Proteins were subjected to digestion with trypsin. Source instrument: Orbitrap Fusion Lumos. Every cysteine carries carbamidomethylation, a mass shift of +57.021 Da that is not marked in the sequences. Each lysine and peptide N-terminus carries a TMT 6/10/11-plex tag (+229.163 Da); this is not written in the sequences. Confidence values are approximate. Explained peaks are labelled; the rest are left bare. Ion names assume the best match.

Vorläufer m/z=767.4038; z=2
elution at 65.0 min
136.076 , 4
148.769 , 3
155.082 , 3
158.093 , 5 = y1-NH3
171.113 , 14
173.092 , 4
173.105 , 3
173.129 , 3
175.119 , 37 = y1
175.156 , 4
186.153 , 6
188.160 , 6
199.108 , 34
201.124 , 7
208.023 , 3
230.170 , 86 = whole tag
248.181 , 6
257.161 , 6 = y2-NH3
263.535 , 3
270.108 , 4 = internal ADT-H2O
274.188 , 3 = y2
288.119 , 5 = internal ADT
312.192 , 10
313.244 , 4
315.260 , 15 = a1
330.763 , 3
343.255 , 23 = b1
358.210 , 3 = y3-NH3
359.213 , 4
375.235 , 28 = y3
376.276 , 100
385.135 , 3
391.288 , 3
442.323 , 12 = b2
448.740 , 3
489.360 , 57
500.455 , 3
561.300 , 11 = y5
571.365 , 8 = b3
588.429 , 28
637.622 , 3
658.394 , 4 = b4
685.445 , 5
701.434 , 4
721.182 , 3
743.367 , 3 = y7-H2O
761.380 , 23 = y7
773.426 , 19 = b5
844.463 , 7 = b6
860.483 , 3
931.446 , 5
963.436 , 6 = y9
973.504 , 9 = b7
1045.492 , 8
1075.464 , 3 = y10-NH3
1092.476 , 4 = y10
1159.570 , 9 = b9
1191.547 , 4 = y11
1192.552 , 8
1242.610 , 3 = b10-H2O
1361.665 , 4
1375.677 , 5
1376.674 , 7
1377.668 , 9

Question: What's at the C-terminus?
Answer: The residue is arginine (R).

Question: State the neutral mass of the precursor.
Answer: That works out to 1532.793 Da: (m/z − 1.00728) × 2.

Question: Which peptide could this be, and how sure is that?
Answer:
1. LVESDAEADTVR [0.99]